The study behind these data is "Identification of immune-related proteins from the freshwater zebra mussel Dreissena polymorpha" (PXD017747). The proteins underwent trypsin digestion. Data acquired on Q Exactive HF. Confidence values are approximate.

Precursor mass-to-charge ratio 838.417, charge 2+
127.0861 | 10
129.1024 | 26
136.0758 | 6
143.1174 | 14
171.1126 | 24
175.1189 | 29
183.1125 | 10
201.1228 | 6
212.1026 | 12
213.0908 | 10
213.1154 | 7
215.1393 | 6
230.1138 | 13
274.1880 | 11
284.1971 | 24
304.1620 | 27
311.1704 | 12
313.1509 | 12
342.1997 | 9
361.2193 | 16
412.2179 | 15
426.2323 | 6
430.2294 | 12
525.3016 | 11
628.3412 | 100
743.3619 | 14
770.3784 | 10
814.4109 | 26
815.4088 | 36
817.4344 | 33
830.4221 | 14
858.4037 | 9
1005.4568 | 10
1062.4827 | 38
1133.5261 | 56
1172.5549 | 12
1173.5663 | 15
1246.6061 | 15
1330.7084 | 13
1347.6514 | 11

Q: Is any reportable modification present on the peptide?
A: No, none to report.

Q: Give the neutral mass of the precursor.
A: The neutral mass is 1674.819 Da, from (m/z − 1.00728) × 2.

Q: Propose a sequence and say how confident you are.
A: VTQTIAGFDDPQEVR, probability 0.99

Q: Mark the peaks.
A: y5 628.34; y10 1133.53; y9 1062.48; y1 175.12; b4-H2O 412.22; y11 1246.61; y6 743.36; TQ internal 230.11; TQ-H2O internal 212.10; b4 430.23; b3-H2O 311.17; b5-H2O 525.30; y12 1347.65; y2 274.19; b2-H2O 183.11; y8 1005.46; y7 858.40; b2 201.12; TI internal 215.14

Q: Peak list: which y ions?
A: y1, y2, y5, y6, y7, y8, y9, y10, y11 and y12.

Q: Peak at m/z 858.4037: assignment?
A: At m/z 858.4037: y7, corresponding to the last 7 residues (DDPQEVR), charge 1+.